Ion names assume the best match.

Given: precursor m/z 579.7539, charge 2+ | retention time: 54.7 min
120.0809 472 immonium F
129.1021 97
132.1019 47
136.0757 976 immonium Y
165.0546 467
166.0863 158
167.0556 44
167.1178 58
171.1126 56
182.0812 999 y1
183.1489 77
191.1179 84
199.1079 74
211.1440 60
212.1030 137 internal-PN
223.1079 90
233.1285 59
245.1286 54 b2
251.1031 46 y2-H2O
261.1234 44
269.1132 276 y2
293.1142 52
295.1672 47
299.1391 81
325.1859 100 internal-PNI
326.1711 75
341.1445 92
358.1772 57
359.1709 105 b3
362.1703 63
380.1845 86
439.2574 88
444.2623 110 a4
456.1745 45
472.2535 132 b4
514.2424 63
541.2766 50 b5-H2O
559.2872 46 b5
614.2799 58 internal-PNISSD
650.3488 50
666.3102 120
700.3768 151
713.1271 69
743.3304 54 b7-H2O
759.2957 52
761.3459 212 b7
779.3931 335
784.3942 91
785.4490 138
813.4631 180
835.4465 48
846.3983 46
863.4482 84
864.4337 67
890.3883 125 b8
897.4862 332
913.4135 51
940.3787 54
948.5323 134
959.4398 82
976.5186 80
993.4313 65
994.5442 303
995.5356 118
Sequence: FPNISSDESY
Est. probability: 99%
Modified residues: none
Calculated monoisotopic mass: 1157.4877 Da
Precursor error: +4.8 ppm
Source protein: Beta-hexosaminidase subunit beta (HEXB, P07686)
Taxon: Homo sapiens
Order taken from the database: F1-P2, S6-D7

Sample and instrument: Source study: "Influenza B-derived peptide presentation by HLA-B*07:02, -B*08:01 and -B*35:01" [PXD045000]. The sample material stems from Homo sapiens. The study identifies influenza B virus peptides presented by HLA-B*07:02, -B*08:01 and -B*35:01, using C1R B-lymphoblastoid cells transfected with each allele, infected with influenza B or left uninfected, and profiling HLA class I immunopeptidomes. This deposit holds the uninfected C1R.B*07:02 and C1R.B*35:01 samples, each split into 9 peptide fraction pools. Recorded for this sample: strain: C1R.B*35:01; material: B-lymphoblastoid cells; genotype: transfected with HLA-B*35:01; treatment: uninfected; extract: HLA class I peptides immunopurified with W6/32 antibody; fraction: pool 7. Digestion: none; peptides measured without protease treatment. Tandem mass spectra were obtained on Q Exactive.